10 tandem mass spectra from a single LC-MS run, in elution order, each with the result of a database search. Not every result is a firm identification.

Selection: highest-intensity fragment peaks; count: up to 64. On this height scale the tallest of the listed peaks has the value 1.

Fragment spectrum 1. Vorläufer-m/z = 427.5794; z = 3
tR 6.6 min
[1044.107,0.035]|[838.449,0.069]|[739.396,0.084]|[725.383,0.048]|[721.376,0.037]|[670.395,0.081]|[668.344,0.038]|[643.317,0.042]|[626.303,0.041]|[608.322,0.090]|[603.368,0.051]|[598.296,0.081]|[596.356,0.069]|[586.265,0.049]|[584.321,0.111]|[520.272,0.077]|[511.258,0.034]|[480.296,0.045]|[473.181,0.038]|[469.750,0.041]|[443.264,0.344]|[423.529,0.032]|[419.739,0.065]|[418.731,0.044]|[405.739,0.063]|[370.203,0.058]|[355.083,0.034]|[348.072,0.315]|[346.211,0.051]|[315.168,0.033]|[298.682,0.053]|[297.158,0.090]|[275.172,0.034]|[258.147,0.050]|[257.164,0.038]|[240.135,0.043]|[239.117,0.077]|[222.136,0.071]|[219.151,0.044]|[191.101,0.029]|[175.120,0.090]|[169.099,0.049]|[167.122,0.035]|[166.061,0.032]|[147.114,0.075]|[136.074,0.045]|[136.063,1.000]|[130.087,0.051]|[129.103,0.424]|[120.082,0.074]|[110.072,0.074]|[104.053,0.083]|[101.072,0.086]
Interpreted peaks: y1 +K at 147.114, y2 +Q at 275.172, y3 +A at 346.211, y4 +P at 443.264, y4^2+ at 222.136, y7 +GAV at 670.395, y9^2+ +HM at 469.750, y10^2+ +T at 520.272, y11^2+ +K at 584.321, b4 at 480.296, b7 +MGA at 739.396, b7^2+ at 370.203, b8^2+ +V at 419.739, y1-H2O at 129.103, y1-NH3 at 130.087, y2-H2O at 257.164, y2-NH3 at 258.147, b7-H2O at 721.376, internal PAQ at 297.158, Q immonium at 101.072, M immonium at 104.053, H immonium at 110.072
Assignment: LKTHMGAVPAQK [very strong, 99%]
Modified residues: none; Source protein: MotA/TolQ/ExbB proton channel family (DEACI_2046, A0A8S0WI96)

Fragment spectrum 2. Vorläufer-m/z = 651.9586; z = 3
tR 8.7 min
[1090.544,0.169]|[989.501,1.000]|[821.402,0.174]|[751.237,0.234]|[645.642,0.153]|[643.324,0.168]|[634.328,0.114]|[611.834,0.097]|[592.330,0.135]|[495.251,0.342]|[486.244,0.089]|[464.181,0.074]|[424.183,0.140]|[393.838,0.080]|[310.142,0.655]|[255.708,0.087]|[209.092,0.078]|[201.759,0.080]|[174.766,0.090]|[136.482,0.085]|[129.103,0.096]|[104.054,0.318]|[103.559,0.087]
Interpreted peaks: y5 at 592.330, y7 +ND at 821.402, y9 +PA at 989.501, y9^2+ at 495.251, y10 +T at 1090.544, b6 at 751.237, y1-H2O at 129.103, y9-H2O^2+ at 486.244, M immonium at 104.054
Assignment: M[Oxidation]DNEMNLTPANDTSEKK [weak, 50%]; alternatively MDNEM[Oxidation]NLTPANDTSEKK [weak, 40%]
The peaks do not settle the modification site.
Source protein: Peptidase S1C (DEACI_2844, A0A8S0WZU4)

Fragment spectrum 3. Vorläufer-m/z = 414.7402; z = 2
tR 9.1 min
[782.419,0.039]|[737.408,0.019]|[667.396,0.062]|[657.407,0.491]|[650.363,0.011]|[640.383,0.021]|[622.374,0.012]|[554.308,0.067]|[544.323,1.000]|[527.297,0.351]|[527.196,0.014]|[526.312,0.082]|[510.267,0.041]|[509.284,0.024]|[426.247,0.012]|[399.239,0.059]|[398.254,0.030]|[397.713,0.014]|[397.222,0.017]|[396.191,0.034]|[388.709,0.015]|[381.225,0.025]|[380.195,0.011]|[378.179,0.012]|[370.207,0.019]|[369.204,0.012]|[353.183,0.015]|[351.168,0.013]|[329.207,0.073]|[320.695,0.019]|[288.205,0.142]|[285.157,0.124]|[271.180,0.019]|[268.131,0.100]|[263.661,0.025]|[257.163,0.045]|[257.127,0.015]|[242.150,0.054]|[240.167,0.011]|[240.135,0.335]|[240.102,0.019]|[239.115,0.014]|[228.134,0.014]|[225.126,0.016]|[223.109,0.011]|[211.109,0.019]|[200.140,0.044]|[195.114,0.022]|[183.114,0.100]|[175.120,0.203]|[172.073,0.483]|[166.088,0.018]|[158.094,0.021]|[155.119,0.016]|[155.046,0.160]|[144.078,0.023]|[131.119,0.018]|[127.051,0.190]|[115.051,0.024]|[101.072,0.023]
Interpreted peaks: y1 +R at 175.120, y2 +L at 288.205, y4 +QQ at 544.323, y5 +I at 657.407, y5^2+ at 329.207, b2 +GN at 172.073, b3 +I at 285.157, y1-NH3 at 158.094, y2-NH3 at 271.180, y3-H2O at 398.254, y3-NH3 at 399.239, y4-H2O at 526.312, y4-NH3 at 527.297, y5-NH3 at 640.383, y5-NH3^2+ at 320.695, b2-NH3 at 155.046, b3-NH3 at 268.131, b4-NH3 at 396.191, a2 at 144.078, a3 at 257.163, internal NI-CO at 200.140, internal NI at 228.134, internal IQ at 242.150, internal QQ at 257.127, internal IQQ at 370.207, Q immonium at 101.072
Assignment: GNIQQLR [strong, 95%]
Modified residues: none; Source protein: DNA-directed RNA polymerase subunit beta' (rpoC, A0A8S0WLQ8)

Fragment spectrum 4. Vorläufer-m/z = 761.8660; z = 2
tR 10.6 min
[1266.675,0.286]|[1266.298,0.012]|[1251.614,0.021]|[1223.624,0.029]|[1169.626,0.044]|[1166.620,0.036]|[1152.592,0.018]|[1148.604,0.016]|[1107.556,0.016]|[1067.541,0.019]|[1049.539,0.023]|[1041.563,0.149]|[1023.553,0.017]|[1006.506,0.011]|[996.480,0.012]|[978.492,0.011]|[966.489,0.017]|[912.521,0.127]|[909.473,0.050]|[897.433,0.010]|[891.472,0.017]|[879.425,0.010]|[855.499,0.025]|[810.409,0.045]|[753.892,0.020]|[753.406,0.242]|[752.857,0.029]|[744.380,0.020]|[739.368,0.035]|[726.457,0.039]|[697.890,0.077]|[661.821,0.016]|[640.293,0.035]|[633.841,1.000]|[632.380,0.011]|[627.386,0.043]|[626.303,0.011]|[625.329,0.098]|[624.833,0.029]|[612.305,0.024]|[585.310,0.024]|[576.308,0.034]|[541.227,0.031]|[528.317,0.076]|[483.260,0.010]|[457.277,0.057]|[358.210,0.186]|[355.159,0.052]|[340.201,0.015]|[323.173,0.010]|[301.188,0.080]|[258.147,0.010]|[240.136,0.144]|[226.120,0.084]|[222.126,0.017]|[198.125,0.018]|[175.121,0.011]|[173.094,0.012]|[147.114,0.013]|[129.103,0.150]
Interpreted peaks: y1 +R at 175.121, y5 at 632.380, y7 +QM at 891.472, y8 +D at 1006.506, y9 +T at 1107.556, y11 +GS at 1251.614, y11^2+ at 626.303, y12^2+ +A at 661.821, y4-NH3 at 528.317, a2 at 173.094, precursor-H2O^2+ at 752.857
Assignment: EAAGSTDQMSELKR [strong, 90%]
Modified residues: none; Source protein: 4-hydroxy-tetrahydrodipicolinate synthase (dapA, A0A8S0X6H2)
Further peaks fit a co-eluting peptide: EKPQEGEVVAVGPGK (2+), giving y1 at 147.114, b2 at 258.147, y3 at 301.188, y4 at 358.210, y5 at 457.277, b4 at 483.260, b5 at 612.305, y7 at 627.386, y8 at 726.457, y9 at 855.499, b8 at 897.433, y10 at 912.521, y11 at 1041.563, b10 at 1067.541, b11 at 1166.620, y12 at 1169.626, y13 at 1266.675

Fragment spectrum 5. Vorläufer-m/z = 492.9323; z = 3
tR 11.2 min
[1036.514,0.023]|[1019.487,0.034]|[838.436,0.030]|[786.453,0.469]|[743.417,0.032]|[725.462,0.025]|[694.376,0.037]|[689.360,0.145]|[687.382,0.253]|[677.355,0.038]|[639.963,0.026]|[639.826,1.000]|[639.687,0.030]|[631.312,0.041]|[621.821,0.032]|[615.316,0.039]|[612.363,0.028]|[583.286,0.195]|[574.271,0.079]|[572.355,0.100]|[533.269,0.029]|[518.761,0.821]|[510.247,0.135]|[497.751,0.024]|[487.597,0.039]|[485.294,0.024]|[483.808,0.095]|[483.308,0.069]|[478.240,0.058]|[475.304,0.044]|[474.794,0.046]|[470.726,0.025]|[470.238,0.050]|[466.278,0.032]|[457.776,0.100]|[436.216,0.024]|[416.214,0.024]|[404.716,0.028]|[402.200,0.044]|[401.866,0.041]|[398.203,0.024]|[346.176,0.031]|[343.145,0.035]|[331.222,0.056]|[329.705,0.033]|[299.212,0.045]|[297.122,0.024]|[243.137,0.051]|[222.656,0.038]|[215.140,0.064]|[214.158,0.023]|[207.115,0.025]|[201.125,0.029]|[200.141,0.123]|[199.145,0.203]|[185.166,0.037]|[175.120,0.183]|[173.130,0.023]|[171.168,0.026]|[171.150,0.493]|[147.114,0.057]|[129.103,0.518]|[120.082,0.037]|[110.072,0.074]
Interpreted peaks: y1 +R at 175.120, y2 +R at 331.222, y5 +PHE at 694.376, y6^2+ +N at 404.716, y7^2+ +M at 470.238, y8 +P at 1036.514, y8^2+ at 518.761, y9^2+ +E at 583.286, y10^2+ +L at 639.826, y11^2+ +V at 689.360, b2 +VV at 199.145, y5-NH3 at 677.355, y8-NH3 at 1019.487, y8-NH3^2+ at 510.247, y10-NH3^2+ at 631.312, a2 at 171.150, internal LE-CO at 215.140, internal LE at 243.137, internal PMN at 343.145, H immonium at 110.072
Assignment: VVLEPMNPHERR [very strong, 99%]
Modified residues: none; Source protein: RNA-binding protein KhpB (khpB, A0A8S0W1S5)

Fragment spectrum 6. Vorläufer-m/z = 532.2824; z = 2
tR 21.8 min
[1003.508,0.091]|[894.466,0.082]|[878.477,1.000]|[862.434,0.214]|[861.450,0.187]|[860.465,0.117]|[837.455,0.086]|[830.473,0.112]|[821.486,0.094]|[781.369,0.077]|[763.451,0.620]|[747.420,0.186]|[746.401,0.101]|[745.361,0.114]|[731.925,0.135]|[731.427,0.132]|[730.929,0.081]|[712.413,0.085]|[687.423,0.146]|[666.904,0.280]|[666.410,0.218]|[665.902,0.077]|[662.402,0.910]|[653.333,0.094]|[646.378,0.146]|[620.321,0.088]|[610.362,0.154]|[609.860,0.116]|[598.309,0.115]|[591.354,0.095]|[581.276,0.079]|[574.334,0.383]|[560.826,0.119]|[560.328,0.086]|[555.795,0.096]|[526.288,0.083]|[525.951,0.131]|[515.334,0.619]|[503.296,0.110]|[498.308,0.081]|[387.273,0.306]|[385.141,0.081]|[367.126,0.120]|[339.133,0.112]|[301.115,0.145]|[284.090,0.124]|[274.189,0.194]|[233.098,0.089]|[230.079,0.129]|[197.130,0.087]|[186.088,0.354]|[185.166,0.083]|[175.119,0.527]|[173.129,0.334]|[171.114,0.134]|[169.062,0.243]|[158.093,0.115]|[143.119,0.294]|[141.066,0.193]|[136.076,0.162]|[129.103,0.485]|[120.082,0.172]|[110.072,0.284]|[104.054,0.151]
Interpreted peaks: y1 +R at 175.119, y2 +V at 274.189, y3 +L at 387.273, y4 +Q at 515.334, y5 +F at 662.402, y6 +T at 763.451, y7 +D at 878.477, b2 +AN at 186.088, b3 +D at 301.115, y4-NH3 at 498.308, y7-H2O at 860.465, y7-NH3 at 861.450, b2-NH3 at 169.062, b3-NH3 at 284.090, b4-NH3 at 385.141, a2 at 158.093, internal ND at 230.079, F immonium at 120.082
Assignment: ANDTFQLVR [very strong, 99%]
Modified residues: none; Source protein: Bacterial capsule synthesis protein PGA_cap YfkN (DEACI_0585, A0A8S0WNU7)

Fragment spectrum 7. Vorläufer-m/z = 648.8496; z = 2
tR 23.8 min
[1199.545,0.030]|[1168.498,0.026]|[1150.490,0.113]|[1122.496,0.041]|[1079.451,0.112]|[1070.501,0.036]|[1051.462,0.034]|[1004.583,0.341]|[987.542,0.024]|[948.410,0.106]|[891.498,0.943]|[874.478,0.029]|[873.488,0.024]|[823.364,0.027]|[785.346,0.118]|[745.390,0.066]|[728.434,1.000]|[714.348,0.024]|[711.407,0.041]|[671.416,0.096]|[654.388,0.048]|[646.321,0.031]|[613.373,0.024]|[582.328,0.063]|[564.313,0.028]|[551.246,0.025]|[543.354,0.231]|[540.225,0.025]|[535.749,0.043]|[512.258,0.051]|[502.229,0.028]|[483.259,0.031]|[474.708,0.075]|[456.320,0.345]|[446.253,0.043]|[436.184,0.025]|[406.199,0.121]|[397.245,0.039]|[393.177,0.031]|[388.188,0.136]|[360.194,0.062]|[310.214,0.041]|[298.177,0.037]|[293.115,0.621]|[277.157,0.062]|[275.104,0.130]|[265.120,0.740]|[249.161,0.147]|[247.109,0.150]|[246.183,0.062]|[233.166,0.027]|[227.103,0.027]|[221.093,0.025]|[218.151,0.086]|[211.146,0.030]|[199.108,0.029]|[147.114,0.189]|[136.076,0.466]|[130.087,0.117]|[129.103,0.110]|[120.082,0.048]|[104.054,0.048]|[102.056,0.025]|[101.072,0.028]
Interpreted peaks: y1 +K at 147.114, y2 +V at 246.183, y4 +PL at 456.320, y5 +S at 543.354, y6 +Q at 671.416, y7 +G at 728.434, y8 +Y at 891.498, y8^2+ at 446.253, y9 +L at 1004.583, b2 +EY at 293.115, b3 +L at 406.199, y1-H2O at 129.103, y1-NH3 at 130.087, y6-NH3 at 654.388, y7-NH3 at 711.407, y8-H2O at 873.488, y8-NH3 at 874.478, b2-H2O at 275.104, b3-H2O at 388.188, b7-H2O at 823.364, a1 at 102.056, a2 at 265.120, internal PL at 211.146, internal YG at 221.093, internal YL-CO at 249.161, internal YL at 277.157, internal SPL at 298.177, internal PLV at 310.214, internal SPLV at 397.245, internal YGQS at 436.184, Q immonium at 101.072, Y immonium at 136.076
Assignment: EYLYGQSPLVK [very strong, 99%]
Modified residues: none; Source protein: Dihydroprymidine dehydrogenase domain II, 4Fe-4S cluster (DEACI_4127, A0A8S0WRH5)

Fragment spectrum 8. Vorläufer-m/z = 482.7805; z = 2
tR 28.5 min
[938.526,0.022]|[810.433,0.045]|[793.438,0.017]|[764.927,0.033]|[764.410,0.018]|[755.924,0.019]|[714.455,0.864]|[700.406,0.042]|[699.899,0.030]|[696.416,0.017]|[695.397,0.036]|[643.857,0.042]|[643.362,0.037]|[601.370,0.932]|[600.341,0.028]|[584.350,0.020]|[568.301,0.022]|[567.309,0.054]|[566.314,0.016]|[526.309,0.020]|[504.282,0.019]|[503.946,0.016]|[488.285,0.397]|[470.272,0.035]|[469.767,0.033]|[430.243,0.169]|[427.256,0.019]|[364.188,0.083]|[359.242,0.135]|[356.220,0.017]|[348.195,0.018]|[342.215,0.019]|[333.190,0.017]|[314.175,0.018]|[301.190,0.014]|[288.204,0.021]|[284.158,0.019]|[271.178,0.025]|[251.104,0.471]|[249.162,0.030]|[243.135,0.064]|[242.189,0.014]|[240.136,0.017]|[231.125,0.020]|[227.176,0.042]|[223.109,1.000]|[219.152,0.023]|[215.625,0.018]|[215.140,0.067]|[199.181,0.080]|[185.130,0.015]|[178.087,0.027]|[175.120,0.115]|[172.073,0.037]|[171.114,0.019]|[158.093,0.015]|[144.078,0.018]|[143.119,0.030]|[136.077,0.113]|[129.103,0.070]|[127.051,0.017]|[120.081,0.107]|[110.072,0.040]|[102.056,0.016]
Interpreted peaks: y1 +R at 175.120, y2 +L at 288.204, y3 +A at 359.242, y4 +E at 488.285, y5 +L at 601.370, y5^2+ at 301.190, y6 +I at 714.455, b2 +SY at 251.104, b3 +I at 364.188, y1-NH3 at 158.093, y2-NH3 at 271.178, y3-NH3 at 342.215, y4-H2O at 470.272, a2 at 223.109, internal AL at 185.130, internal IL-CO at 199.181, internal LE-CO at 215.140, internal IL at 227.176, internal LE at 243.135, internal LEA at 314.175, internal ILE at 356.220, internal ILEA at 427.256, E immonium at 102.056, Y immonium at 136.077
Assignment: SYILEALR [very strong, 99%]
Modified residues: none; Source protein: Homoserine dehydrogenase (DEACI_0775, A0A8S0WYT0)
Further peaks fit a co-eluting peptide: NGLLELSFLKDKHPSAR (4+), giving b2 at 172.073, y3 at 333.190, y4 at 430.243, y6 at 695.397, y8 at 938.526

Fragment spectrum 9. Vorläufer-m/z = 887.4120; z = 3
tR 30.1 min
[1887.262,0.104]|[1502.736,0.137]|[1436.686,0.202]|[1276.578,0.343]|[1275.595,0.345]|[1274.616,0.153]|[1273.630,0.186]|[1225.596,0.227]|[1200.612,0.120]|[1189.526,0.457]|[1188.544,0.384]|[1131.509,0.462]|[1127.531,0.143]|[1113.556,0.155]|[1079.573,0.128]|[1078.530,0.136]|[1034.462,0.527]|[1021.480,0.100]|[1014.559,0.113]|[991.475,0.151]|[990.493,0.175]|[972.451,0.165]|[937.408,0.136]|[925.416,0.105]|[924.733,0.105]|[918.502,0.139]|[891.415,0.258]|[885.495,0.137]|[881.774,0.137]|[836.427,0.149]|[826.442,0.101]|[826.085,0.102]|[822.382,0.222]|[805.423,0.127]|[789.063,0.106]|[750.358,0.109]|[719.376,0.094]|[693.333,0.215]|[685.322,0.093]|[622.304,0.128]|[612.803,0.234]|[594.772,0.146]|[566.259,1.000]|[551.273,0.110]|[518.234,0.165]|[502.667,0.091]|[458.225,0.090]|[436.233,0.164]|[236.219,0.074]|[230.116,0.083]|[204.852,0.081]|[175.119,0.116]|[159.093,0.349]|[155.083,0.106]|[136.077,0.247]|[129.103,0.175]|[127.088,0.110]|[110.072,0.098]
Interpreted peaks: y1 +R at 175.119, y3 +NF at 436.233, y5 +AD at 622.304, y6 +A at 693.333, y7 +E at 822.382, y8 +D at 937.408, y9 +P at 1034.462, y10 +P at 1131.509, y10^2+ at 566.259, y11 +G at 1188.544, y11^2+ at 594.772, b3 +AAS at 230.116, b5 +ID at 458.225, b12 at 972.451, W immonium at 159.093
Assignment: AASIDGGSAGNAWGGLSGPPDEAADNFR [strong, 90%]
Modified residues: none; Source protein: Bacterial transferase hexapeptide (Six repeats) (DEACI_0261, A0A8S0Y1M0)

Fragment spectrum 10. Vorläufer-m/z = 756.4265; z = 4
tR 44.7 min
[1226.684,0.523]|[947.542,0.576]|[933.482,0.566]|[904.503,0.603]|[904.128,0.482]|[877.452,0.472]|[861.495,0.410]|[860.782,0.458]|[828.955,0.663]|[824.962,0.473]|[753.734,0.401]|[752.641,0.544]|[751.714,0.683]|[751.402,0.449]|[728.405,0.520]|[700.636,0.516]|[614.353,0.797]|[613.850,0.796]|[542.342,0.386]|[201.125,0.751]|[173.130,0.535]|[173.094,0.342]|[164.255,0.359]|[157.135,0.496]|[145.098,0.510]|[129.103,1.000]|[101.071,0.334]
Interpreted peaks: y11 at 1226.684, y11^2+ at 613.850, b2 +TV at 201.125, b18^2+ at 947.542, a2 at 173.130, Q immonium at 101.071, y11^2+ isotope at 614.353
Assignment: TVEEQLSILKTGAAEIIPEAELAAKLER [weak, 60%]

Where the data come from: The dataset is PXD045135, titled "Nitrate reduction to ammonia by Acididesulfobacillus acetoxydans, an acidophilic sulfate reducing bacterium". Sampled organism(s): Acididesulfobacillus acetoxydans. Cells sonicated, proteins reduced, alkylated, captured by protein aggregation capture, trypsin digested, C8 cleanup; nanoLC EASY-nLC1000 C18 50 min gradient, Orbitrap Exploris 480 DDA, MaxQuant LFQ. Sample details: strain: DSM 29876; material: cells; medium: anoxic basal medium with glycerol and yeast extract; time: mid-exponential phase; treatment: sulfate as electron acceptor (20 mM sulfate). Protease used: trypsin. Recorded with HCD fragmentation (instrument: Orbitrap Exploris 480).